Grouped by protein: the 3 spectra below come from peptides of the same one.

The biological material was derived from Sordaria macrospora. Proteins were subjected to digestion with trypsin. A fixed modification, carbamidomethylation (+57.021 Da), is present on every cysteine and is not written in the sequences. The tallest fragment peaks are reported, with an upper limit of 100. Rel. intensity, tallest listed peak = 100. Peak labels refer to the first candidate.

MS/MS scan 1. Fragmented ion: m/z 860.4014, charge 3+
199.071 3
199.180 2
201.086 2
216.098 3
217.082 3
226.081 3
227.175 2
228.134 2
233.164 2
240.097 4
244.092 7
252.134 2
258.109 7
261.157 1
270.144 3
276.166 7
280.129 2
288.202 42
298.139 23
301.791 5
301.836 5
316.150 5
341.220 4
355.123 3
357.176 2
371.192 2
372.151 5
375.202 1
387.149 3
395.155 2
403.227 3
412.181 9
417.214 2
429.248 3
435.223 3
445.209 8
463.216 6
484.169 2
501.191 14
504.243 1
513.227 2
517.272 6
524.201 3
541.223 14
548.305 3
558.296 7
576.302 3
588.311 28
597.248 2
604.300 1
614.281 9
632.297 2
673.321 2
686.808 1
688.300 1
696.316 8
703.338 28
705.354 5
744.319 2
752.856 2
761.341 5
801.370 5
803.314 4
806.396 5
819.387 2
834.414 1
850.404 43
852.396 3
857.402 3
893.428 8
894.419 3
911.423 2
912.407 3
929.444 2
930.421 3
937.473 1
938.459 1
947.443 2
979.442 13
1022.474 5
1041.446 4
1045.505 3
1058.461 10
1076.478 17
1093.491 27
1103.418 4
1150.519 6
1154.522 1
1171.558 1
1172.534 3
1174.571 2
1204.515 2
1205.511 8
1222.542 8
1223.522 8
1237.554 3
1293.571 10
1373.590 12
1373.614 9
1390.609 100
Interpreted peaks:
288.20 → y2 +LR
403.23 → y3 +D
517.27 → y4 +N
588.31 → y5 +A
703.34 → y6 +D
850.40 → y7 +F
979.44 → y8 +E
1093.49 → y9 +N
1222.54 → y10 +E
1293.57 → y11 +A
1390.61 → y12 +P
217.08 → b2 +ES
316.15 → b3 +V
463.22 → b4 +F
576.30 → b5 +I
819.39 → b7 +NE
947.44 → b8 +Q
1076.48 → b9 +E
1204.52 → y10-H2O
1205.51 → y10-NH3
1373.59 → y12-NH3
686.81 → y12-H2O²⁺
199.07 → b2-H2O
298.14 → b3-H2O
445.21 → b4-H2O
558.30 → b5-H2O
673.32 → b6-NH3
801.37 → b7-H2O
929.44 → b8-H2O
930.42 → b8-NH3
1058.46 → b9-H2O
1171.56 → b10-H2O
1172.53 → b10-NH3
435.22 → a4
548.31 → a5
201.09 → int AE
216.10 → int NE-CO
226.08 → int NE-H2O
228.13 → int IN
233.16 → int FI-CO
240.10 → int EQ-H2O
244.09 → int NE
258.11 → int EQ
261.16 → int FI
357.18 → int INE
371.19 → int QEI
372.15 → int NEQ
375.20 → int FIN
387.15 → int EQE
412.18 → int PAEN
501.19 → int NEQE
504.24 → int FINE
541.22 → int PAENE
Interpretation: ESVFINEQEIPAENEFDANDLR [0.99]

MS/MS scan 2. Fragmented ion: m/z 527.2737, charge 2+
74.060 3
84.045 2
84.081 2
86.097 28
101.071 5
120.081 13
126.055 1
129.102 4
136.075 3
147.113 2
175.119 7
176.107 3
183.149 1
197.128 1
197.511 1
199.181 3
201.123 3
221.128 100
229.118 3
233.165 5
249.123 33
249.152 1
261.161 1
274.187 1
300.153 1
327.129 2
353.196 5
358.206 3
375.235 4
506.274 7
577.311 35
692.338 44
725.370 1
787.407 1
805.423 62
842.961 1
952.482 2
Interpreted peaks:
175.12 → y1 +R
274.19 → y2 +V
375.24 → y3 +T
506.27 → y4 +M
577.31 → y5 +A
692.34 → y6 +D
805.42 → y7 +L
952.48 → y8 +F
249.12 → b2 +TF
358.21 → y3-NH3
787.41 → y7-H2O
74.06 → a1
221.13 → a2
201.12 → int TV
229.12 → int LD
233.17 → int FL-CO
261.16 → int FL
300.15 → int LDA
86.10 → L/I immonium
120.08 → F immonium
Interpretation: TFLDAMTVR [0.99]

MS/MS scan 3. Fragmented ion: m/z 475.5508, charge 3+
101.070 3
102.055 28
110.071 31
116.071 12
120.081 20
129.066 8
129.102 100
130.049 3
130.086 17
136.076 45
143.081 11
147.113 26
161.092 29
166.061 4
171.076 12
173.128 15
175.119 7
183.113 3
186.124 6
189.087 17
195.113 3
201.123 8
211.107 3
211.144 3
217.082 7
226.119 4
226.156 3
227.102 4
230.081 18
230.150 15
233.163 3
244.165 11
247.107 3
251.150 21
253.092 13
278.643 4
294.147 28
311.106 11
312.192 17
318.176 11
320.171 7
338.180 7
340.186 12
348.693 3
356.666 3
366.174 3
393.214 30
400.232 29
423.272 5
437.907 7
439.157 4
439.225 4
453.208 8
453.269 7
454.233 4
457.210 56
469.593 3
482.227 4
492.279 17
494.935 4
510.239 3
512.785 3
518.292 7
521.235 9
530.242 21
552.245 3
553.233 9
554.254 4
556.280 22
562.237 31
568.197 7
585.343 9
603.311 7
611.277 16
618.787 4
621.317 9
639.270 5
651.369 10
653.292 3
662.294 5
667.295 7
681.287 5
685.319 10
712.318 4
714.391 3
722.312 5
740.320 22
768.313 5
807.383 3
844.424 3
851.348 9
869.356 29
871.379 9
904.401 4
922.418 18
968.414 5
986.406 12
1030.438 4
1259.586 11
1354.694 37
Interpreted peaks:
147.11 → y1 +K
294.15 → y2 +M[+15.9949]
457.21 → y3 +Y
556.28 → y4 +V
278.64 → y4²⁺
685.32 → y5 +E
871.38 → y7 +GE
986.41 → y8 +D
562.24 → y9²⁺ +H
618.79 → y10²⁺ +L
662.29 → y11²⁺ +S
189.09 → b2 +TS
439.23 → b4 +LH
554.25 → b5 +D
611.28 → b6 +G
740.32 → b7 +E
869.36 → b8 +E
968.41 → b9 +V
129.10 → y1-H2O
130.09 → y1-NH3
230.15 → y2-CH4SO
393.21 → y3-CH4SO
492.28 → y4-CH4SO
807.38 → y7-CH4SO
922.42 → y8-CH4SO
530.24 → y9-CH4SO²⁺
553.23 → y9-H2O²⁺
1259.59 → y11-CH4SO
653.29 → y11-H2O²⁺
171.08 → b2-H2O
722.31 → b7-H2O
851.35 → b8-H2O
161.09 → a2
320.17 → int SLH-H2O
338.18 → int SLH
366.17 → int LHD
439.16 → int HDGE
453.21 → int SLHD
102.06 → E immonium
110.07 → H immonium
136.08 → Y immonium
Interpretation: TSLHDGEEVYM[+15.9949]K [0.99]

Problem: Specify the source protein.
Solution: N-acetyltransferase domain-containing protein (SMACR_08179, A0A8S8ZNY6).

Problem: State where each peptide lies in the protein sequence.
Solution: TFLDAMTVR (39-47), ESVFINEQEIPAENEFDANDLR (48-69), TSLHDGEEVYMK (159-170).

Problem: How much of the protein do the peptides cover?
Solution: 15% (43 of 278 residues).